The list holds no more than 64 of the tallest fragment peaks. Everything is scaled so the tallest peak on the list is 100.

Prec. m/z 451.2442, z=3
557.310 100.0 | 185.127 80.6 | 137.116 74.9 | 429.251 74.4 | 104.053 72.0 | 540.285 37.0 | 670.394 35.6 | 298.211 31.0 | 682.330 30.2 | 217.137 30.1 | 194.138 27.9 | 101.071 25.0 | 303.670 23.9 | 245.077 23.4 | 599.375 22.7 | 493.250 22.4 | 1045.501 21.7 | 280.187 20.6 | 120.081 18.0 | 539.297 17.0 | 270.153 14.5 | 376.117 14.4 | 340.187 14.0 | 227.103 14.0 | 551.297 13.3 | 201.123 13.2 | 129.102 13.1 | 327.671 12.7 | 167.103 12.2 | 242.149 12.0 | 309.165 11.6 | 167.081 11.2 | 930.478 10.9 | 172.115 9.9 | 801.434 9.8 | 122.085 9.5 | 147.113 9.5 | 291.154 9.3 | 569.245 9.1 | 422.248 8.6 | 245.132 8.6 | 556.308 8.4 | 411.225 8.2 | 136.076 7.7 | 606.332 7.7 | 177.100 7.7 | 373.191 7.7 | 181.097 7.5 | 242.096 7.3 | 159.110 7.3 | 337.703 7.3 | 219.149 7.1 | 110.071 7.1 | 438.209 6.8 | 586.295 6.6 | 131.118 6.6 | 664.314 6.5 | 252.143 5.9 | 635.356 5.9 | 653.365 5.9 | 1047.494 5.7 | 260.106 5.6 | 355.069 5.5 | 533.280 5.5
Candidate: IGK[Label:13C(6)15N(2)]DEMLQMIR[Label:13C(6)15N(4)]
Conf.: 99%
Runners-up: none close
Mods: a heavy SILAC label on K3 and a heavy SILAC label on R11
Molecular formula: C44[13C]12H100N10[15N]6O17S2
Calculated mass: 1350.7118 Da
Explained intensity: 61%
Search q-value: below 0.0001
Protein: SWI/SNF-related matrix-associated actin-dependent regulator of chromatin subfamily A member 5 (SMARCA5, O60264)
Annotation:
557.310 100.0 (y4) | 185.127 80.6 (y1) | 137.116 74.9 (unassigned) | 429.251 74.4 (y3) | 104.053 72.0 (M immonium) | 540.285 37.0 (y4-17) | 670.394 35.6 (y5) | 298.211 31.0 (y2) | 682.330 30.2 (b6) | 217.137 30.1 (int. ML-28) | 194.138 27.9 (int. GK[Label:13C(6)15N(2)]) | 101.071 25.0 (Q immonium) | 303.670 23.9 (unassigned) | 245.077 23.4 (int. DE) | 599.375 22.7 (unassigned) | 493.250 22.4 (unassigned) | 1045.501 21.7 (y8) | 280.187 20.6 (unassigned) | 120.081 18.0 (unassigned) | 539.297 17.0 (y4-18) | 270.153 14.5 (unassigned) | 376.117 14.4 (int. DEM) | 340.187 14.0 (unassigned) | 227.103 14.0 (unassigned) | 551.297 13.3 (unassigned) | 201.123 13.2 (unassigned) | 129.102 13.1 (unassigned) | 327.671 12.7 (unassigned) | 167.103 12.2 (unassigned) | 242.149 12.0 (int. LQ) | 309.165 11.6 (int. GK[Label:13C(6)15N(2)]D) | 167.081 11.2 (unassigned) | 930.478 10.9 (y7) | 172.115 9.9 (unassigned) | 801.434 9.8 (y6) | 122.085 9.5 (unassigned) | 147.113 9.5 (unassigned) | 291.154 9.3 (unassigned) | 569.245 9.1 (unassigned) | 422.248 8.6 (b4) | 245.132 8.6 (int. ML) | 556.308 8.4 (unassigned) | 411.225 8.2 (unassigned) | 136.076 7.7 (unassigned) | 606.332 7.7 (unassigned) | 177.100 7.7 (unassigned) | 373.191 7.7 (int. MLQ) | 181.097 7.5 (unassigned) | 242.096 7.3 (unassigned) | 159.110 7.3 (unassigned) | 337.703 7.3 (unassigned) | 219.149 7.1 (unassigned) | 110.071 7.1 (unassigned) | 438.209 6.8 (int. GK[Label:13C(6)15N(2)]DE) | 586.295 6.6 (unassigned) | 131.118 6.6 (unassigned) | 664.314 6.5 (b6-18) | 252.143 5.9 (int. K[Label:13C(6)15N(2)]D) | 635.356 5.9 (unassigned) | 653.365 5.9 (y5-17) | 1047.494 5.7 (unassigned) | 260.106 5.6 (int. QM) | 355.069 5.5 (unassigned) | 533.280 5.5 (b5-18)

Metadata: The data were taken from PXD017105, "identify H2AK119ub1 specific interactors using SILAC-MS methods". Taxon: Homo sapiens. Recorded for this sample: strain: HEK293T; material: nuclear extract pull-down; extract: mononucleosome pull-down, in-gel digest; bait: H2AK119ub1 mononucleosome and unmodified H2A mononucleosome mixed. For digestion, trypsin was used. The measurements used Q Exactive as the mass spectrometer and HCD for fragmentation.